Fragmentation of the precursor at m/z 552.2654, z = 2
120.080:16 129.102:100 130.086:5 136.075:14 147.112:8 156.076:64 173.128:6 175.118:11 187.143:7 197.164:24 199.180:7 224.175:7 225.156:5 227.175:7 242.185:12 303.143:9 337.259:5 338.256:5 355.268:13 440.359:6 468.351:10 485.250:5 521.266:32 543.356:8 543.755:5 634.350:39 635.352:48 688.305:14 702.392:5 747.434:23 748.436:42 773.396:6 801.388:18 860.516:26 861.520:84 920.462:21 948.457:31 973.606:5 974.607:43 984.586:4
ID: RIC[Carbamidomethyl]EELFH - 90%
PTMs: carbamidomethylation on C3
Formula: C48H74N14O14S
Calculated mass: 1102.5230 Da
Error: -6.1 ppm
Explained intensity: 23%
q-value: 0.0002
Observed mass: 1102.516 Da
Residues whose order the peaks leave open: R1-E5
Annotated peaks:
y1	156.076
b7	948.457
a7	920.462
b6	801.388
imm. F	120.080
b5	688.305
y2	303.143
a6	773.396
prec-NH3++	543.755

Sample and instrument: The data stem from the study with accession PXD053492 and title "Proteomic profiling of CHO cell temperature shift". The sample was taken from Cricetulus griseus. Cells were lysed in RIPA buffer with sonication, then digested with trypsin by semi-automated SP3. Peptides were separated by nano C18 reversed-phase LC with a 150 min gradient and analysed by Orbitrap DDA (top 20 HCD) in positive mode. Proteolysis was carried out with trypsin. The spectra come from Orbitrap Eclipse, and fragmentation was by HCD.